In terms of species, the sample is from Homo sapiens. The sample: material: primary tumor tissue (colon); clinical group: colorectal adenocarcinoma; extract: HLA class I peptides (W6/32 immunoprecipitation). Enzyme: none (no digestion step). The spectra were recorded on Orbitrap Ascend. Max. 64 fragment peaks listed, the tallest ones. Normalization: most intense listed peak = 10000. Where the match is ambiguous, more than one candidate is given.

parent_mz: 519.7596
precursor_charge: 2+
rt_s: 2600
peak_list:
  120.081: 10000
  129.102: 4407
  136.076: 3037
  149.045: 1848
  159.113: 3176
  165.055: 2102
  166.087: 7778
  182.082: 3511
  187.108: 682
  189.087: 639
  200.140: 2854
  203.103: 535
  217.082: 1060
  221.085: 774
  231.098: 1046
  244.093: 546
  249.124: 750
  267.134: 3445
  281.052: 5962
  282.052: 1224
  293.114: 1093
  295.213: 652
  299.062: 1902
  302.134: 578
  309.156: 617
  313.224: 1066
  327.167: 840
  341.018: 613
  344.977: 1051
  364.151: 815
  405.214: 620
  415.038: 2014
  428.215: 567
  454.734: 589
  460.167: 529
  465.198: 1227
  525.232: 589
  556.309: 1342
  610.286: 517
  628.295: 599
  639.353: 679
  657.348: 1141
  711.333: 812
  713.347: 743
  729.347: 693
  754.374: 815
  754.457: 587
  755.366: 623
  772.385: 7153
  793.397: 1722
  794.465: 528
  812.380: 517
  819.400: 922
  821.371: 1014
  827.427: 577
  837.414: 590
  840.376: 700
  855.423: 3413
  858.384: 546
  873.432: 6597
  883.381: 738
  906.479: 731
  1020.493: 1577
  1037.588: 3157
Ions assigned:
166.087	y1
267.134	y2
200.140	b2
313.224	b3
556.309	b5
772.385	b7
873.432	b8
249.124	y2-H2O
364.151	y3-H2O
465.198	y4-H2O
821.371	y7-H2O
295.213	b3-H2O
639.353	b6-H2O
754.374	b7-H2O
855.423	b8-H2O
428.215	b8-H2O 2+
189.087	internal-TD-CO
203.103	internal-ET-CO
217.082	internal-TD
231.098	internal-ET
244.093	internal-NE
460.167	internal-NETD
120.081	imm F
Rank 1: AKINETDTF (firm, 99%)
Modifications: none | Molecular formula: C45H71N11O17 | Monoisotopic mass: 1037.5029 Da | Error: +1.6 ppm | Intensity explained: 50% | Precursor neutral mass: 1037.505 Da | Order not shown by the fragments: A1-K2, N4-E5, T6-D7
Probably mixed in: SVDPTQTEY [z=2] - y1 182.082, b2 187.108, b3 302.134, b6 628.295, b7 729.347, b8 858.384